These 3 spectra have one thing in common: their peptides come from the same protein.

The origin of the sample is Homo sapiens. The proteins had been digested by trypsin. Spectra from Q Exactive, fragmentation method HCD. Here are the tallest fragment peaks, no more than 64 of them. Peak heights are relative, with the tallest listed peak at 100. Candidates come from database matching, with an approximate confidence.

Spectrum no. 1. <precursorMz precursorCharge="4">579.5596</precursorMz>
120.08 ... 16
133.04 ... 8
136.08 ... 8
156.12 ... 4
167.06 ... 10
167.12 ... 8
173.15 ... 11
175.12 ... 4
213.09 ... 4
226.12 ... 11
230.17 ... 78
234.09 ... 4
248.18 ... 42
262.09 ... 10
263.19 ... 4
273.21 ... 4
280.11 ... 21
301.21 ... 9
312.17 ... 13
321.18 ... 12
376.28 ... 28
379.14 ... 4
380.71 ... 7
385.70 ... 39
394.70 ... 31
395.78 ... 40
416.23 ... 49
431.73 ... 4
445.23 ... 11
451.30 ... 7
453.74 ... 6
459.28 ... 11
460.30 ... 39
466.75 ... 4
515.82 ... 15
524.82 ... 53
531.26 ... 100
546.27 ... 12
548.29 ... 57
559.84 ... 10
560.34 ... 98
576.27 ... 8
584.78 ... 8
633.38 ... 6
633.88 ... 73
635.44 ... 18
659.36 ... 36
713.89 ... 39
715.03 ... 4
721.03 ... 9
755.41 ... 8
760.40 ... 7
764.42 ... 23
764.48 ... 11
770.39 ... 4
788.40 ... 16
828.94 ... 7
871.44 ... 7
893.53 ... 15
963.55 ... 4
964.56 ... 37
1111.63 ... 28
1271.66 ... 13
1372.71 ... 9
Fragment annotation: y_1 (376.28), y_3(2+) (395.78), y_4(2+) (460.30), y_5(2+) (524.82), y_6(2+) (560.34), y_7(2+) (633.88), y_8(2+) (713.89), y_9(2+) (764.42), y_10(2+) (828.94), b_4 (659.36), b_5 (788.40), b_5(2+) (394.70), b_6(2+) (445.23), y_4-H2O(2+) (451.30), y_5-H2O(2+) (515.82), y_9-H2O(2+) (755.41), b_4-H2O(2+) (321.18), b_5-H2O (770.39), b_5-H2O(2+) (385.70), b_6-H2O (871.44), a_5 (760.40), internal TC(cam)-CO (234.09), internal TC(cam) (262.09), internal C(cam)FA (379.14), immonium F (120.08), immonium C(cam) (133.04), tag ion (230.17)
Candidate: ADDK(tmt)ETC(cam)FAEEGK(tmt)K(tmt)
How sure: high, 99%

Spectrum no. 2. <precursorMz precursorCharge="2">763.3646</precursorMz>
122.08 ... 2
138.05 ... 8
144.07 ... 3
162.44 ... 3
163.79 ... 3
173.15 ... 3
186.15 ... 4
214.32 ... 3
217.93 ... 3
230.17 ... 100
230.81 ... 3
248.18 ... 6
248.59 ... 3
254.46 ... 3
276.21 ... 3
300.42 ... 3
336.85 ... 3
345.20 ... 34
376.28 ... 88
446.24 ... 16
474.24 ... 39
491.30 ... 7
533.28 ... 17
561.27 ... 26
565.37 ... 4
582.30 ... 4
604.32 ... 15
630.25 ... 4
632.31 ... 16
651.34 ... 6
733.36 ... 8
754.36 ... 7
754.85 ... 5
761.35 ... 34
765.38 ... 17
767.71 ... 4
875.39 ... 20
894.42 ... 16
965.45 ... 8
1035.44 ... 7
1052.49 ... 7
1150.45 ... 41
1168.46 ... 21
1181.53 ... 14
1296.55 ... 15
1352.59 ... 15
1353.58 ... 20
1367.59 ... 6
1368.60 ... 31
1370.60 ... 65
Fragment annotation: y_1 (376.28), y_2 (491.30), y_3 (651.34), y_4 (765.38), y_5 (894.42), y_6 (965.45), y_7 (1052.49), y_8 (1181.53), b_1 (345.20), b_2 (474.24), b_3 (561.27), b_4 (632.31), b_5 (761.35), b_6 (875.39), b_8 (1150.45), a_2 (446.24), a_3 (533.28), a_4 (604.32), a_5 (733.36), precursor-H2O(2+) (754.36), precursor-NH3(2+) (754.85), tag ion (230.17)
Candidate: (tmt)-DESAENC(cam)DK(tmt)
How sure: high, 99%

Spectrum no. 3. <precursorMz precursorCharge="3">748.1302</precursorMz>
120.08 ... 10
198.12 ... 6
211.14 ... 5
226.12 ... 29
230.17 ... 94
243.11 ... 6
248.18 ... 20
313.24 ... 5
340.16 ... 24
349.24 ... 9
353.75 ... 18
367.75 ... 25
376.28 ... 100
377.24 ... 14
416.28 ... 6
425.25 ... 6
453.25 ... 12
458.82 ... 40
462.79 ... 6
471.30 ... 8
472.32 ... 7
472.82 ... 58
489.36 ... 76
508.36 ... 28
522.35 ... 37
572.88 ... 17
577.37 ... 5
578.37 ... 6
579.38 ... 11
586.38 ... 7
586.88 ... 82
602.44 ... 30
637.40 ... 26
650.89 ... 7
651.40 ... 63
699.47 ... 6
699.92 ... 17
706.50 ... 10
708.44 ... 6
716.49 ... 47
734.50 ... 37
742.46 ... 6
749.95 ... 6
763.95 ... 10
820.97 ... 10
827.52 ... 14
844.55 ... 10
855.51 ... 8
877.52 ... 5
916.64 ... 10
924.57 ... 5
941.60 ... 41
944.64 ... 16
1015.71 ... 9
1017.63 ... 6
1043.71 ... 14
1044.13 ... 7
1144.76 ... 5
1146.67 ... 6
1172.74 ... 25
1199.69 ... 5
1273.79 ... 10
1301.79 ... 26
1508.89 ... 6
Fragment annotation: y_1 (376.28), y_2 (489.36), y_3 (602.44), y_4 (716.49), y_5 (844.55), y_6 (941.60), y_6(2+) (471.30), y_8 (1199.69), y_11 (1508.89), b_1 (377.24), b_2 (734.50), b_2(2+) (367.75), b_3(2+) (416.28), b_4 (944.64), b_4(2+) (472.82), b_5 (1043.71), b_5(2+) (522.35), b_6 (1172.74), b_6(2+) (586.88), b_7 (1301.79), b_7(2+) (651.40), b_8(2+) (699.92), b_9(2+) (763.95), b_10(2+) (820.97), b_11(2+) (877.52), y_5-NH3 (827.52), y_6-NH3 (924.57), y_6-NH3(2+) (462.79), a_1 (349.24), a_2 (706.50), a_4 (916.64), a_5 (1015.71), a_7 (1273.79), precursor-NH3(3+) (742.46), internal PQ-CO (198.12), internal PL (211.14), internal PQ (226.12), internal QN (243.11), internal PQN (340.16), internal PQNL (453.25), immonium F (120.08), tag ion (230.17)
Candidate: (tmt)-FK(tmt)PLVEEPQNLIK(tmt)
How sure: high, 99%

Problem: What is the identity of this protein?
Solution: Albumin (ALB, P02768).

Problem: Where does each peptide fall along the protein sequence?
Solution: DESAENCDK (80-88), FKPLVEEPQNLIK (401-413), ADDKETCFAEEGKK (585-598).

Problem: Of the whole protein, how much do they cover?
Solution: 36 of 609 residues (6%).